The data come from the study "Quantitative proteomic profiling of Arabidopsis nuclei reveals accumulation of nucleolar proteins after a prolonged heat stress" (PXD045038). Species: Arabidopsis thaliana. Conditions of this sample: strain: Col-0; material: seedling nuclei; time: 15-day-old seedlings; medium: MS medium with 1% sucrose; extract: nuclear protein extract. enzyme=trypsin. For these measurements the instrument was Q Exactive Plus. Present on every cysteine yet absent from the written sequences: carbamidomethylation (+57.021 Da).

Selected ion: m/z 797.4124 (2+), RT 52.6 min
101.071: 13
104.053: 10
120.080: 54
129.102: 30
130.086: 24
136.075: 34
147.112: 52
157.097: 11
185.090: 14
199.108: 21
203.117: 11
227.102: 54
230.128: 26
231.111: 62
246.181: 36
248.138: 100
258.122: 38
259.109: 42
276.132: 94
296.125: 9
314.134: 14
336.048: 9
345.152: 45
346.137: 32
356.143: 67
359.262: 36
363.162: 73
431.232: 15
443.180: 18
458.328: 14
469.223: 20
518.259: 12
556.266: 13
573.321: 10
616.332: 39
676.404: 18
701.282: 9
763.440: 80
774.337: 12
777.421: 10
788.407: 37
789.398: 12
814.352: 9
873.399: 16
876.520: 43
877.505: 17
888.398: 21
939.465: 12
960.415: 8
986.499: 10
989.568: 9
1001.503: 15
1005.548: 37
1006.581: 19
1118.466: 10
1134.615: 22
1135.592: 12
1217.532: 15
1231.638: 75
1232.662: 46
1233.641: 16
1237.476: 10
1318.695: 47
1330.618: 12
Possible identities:
- QFSPEEISSMVLVK (0.99)
Modifications: none
Backbone bonds with an ion: 11 of 13
Ion assignments: a1 at 101.071 | M immonium at 104.053 | F immonium at 120.080 | y1-H2O at 129.102 | y1-NH3 at 130.086 | y1 at 147.112 | int. SP-CO at 157.097 | int. SP at 185.090 | int. PE-CO at 199.108 | int. PE at 227.102 | y2 at 246.181 | a2 at 248.138 | b2-H2O at 258.122 | b2-NH3 at 259.109 | b2 at 276.132 | int. SPE-H2O at 296.125 | int. SPE at 314.134 | b3-H2O at 345.152 | b3-NH3 at 346.137 | int. PEE at 356.143 | y3 at 359.262 | b3 at 363.162 | int. SMVL at 431.232 | y4 at 458.328 | int. PEEI at 469.223 | y11 2+ at 616.332 | y6 at 676.404 | b6-NH3 at 701.282 | y7 at 763.440 | parent-H2O 2+ at 788.407 | b7-NH3 at 814.352 | y8 at 876.520 | y9 at 1005.548 | b10-H2O at 1118.466 | y10 at 1134.615 | b11-H2O at 1217.532 | y11 at 1231.638 | y12 at 1318.695 | b12-H2O at 1330.618